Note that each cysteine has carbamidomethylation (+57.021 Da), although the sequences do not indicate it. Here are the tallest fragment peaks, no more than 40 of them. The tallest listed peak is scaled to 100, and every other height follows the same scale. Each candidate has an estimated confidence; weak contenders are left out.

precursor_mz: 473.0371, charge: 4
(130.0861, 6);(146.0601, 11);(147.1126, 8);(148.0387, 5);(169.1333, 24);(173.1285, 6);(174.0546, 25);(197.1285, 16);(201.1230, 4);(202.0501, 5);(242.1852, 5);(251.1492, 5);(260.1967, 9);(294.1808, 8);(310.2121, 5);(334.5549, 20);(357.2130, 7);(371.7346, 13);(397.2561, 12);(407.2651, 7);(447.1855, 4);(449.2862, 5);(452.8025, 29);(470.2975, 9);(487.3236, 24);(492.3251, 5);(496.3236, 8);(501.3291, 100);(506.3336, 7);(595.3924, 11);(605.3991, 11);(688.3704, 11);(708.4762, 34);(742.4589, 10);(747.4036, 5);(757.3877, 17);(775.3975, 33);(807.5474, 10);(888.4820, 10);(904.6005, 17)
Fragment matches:
y1 +K: 147.11
y2 +L: 260.20
y3 +H: 397.26
y4 +V: 496.32
y5 +V: 595.39
y6 +L: 708.48
y7 +V: 807.55
y8 +P: 904.60
y8^2+: 452.80
y9^2+ +P: 501.33
y9^3+: 334.55
b2 +KL: 242.19
b3 +D: 357.21
b4 +L: 470.30
b5 +W[Dioxidation]: 688.37
b6 +S: 775.40
b7 +L: 888.48
y1-NH3: 130.09
b6-H2O: 757.39
a6: 747.40
internal PV-CO: 169.13
internal SL-CO: 173.13
internal PV: 197.13
internal SL: 201.12
internal HL: 251.15
internal PPV: 294.18
internal PVL: 310.21
internal LPPV: 407.27
internal DLW[Dioxidation]: 447.19
internal LVVH: 449.29
internal PPVLV: 506.33
internal PPVLVV: 605.40
Best candidate: KLDLW[Dioxidation]SLPPVLVVHLK (prob. 90%)
Mods: dioxidation on W5
Formula: C91H149N21O22
Bond coverage: 14 of 15
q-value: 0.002
Species: Mus musculus
Neutral mass: 1888.119 Da
Stretches of unproven order: K1-L2

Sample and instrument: Sample organism: Mus musculus. Conditions of this sample: material: macrophages; treatment: vehicle (PBS); extract: K-ε-GG ubiquitin remnant peptide enrichment. The peptides come from proteins digested with trypsin. How were the spectra acquired? On Q Exactive, using HCD.